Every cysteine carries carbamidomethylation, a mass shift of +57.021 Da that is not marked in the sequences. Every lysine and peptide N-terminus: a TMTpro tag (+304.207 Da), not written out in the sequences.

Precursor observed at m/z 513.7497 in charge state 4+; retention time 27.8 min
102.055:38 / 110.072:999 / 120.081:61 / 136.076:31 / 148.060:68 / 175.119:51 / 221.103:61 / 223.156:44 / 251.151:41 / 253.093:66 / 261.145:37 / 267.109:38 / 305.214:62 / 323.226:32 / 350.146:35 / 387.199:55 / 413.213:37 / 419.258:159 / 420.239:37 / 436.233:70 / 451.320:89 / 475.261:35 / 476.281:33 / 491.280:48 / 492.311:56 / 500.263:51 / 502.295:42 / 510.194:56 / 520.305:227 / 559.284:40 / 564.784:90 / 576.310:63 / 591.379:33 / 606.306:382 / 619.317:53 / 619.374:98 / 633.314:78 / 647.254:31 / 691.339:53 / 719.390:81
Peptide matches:
#1 NTVHDQEHIM[+15.9949]EHLE, almost certain
Elemental formula: C80[13C]7H135N23[15N]2O30S | Error: -0.3 ppm | Bond coverage: 9 of 13 | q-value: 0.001 | Species: Homo sapiens | Measured neutral mass: 2050.970 Da | Cleavage: one end was not made by the enzyme | Residues whose order the peaks leave open: H4-D5, I9-H12
Assigned peaks: immonium E 102.055, immonium H 110.072, y1 148.060, int(HI-CO) 223.156, int(HI) 251.151, int(HD) 253.093, y2 261.145, int(EH) 267.109, intact tag 305.214, b1 419.258, b5 2+ 436.233, a2 492.311, b6 2+ 500.263, b2-H2O 502.295, int(HDQE) 510.194, b2 520.305, b7 2+ 564.784, a3 591.379, b3 619.374, b8 2+ 633.314

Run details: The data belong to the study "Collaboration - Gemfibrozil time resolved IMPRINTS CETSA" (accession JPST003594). The sample was sourced from Homo sapiens. Sample details: strain: PC3; fraction: 17. The proteins were cleaved with trypsin. Instrument used: Q Exactive. Fragmentation used: HCD.